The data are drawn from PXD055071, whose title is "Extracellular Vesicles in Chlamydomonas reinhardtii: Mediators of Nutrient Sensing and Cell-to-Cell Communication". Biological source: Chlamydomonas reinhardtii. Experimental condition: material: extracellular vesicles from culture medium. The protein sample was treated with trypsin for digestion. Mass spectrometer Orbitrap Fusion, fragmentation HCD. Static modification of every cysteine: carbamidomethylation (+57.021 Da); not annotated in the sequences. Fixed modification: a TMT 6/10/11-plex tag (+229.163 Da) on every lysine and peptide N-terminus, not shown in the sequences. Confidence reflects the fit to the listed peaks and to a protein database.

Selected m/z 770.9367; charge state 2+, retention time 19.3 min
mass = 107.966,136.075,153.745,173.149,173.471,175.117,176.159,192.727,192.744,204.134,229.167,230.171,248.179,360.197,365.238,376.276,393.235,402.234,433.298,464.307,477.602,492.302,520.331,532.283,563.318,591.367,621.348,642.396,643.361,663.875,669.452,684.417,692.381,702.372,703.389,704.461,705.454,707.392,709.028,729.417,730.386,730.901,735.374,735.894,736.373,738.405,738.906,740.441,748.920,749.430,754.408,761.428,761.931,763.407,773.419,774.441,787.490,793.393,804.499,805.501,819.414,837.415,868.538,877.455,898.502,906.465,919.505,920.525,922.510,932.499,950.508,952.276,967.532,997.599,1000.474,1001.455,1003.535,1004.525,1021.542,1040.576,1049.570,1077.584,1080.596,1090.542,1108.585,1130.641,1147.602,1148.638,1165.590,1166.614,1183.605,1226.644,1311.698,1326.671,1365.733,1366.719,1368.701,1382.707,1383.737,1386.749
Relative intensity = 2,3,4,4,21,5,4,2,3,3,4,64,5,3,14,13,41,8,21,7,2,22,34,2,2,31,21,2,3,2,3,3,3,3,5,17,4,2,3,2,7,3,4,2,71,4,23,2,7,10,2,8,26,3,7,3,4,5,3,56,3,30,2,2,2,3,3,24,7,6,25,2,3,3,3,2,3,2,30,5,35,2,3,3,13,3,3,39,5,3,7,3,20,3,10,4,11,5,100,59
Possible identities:
1. YVEDTLASGK, probability 99%
Theoretical neutral mass: 1539.8550 Da | Precursor error: +2.5 ppm | Explained intensity: 56% | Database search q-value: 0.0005 | Protein's organism: Chlamydomonas reinhardtii | Residues the ladder does not order: none
Fragment assignments:
- 736.37: b4
- 230.17: cleaved tag
- 805.50: y6
- 393.24: b1
- 1148.64: y9
- 1049.57: y8
- 520.33: y3
- 591.37: y4
- 1021.54: b7
- 837.42: b5
- 761.93: parent-H2O²⁺
- 950.51: b6
- 920.53: y7
- 492.30: b2
- 621.35: b3
- 433.30: y2
- 365.24: a1
- 376.28: y1
- 464.31: a2
- 922.51: a6
- 932.50: b6-H2O
- 1165.59: b9
- 787.49: y6-H2O
- 819.41: b5-H2O
- 136.08: immonium Y
- 1003.54: b7-H2O